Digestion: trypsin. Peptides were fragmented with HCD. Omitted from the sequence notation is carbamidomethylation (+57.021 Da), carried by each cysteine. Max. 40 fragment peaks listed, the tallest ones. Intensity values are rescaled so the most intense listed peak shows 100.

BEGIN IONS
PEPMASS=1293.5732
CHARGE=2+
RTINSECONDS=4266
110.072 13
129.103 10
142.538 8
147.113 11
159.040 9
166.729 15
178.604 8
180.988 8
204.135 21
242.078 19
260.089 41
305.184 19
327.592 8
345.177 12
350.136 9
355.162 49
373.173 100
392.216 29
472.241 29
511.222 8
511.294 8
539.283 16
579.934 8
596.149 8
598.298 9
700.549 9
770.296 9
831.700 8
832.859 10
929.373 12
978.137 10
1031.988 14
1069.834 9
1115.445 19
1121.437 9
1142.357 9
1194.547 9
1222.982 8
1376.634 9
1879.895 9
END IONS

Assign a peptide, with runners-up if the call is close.
[Carbamyl]-DTLVWDTPYHTVWDCDFSTGK (confidence 99%)

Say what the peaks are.
b3 373.173; b3-H2O 355.162; b2 260.089; b4 472.241; y4 392.216; y2 204.135; y9 1115.445; y3 305.184; b2-H2O 242.078; y5 539.283; immonium H 110.072; a3 345.177; y8 929.373; y1 147.113; y1-H2O 129.103; int DFS 350.136; int PYHTV 598.298; b1 159.040

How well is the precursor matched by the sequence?
The calculated m/z equals 1293.5657; accordingly, the error equals +5.8 ppm.

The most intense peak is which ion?
That's b3 at m/z 373.173, in other words the first 3 residues (DTL), charge 1+.

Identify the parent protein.
Acetyl-coenzyme A synthetase 2-like, mitochondrial (ACSS1, Q9NUB1), residues 79 to 99.

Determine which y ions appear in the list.
y1, y2, y3, y4, y5, y8 and y9.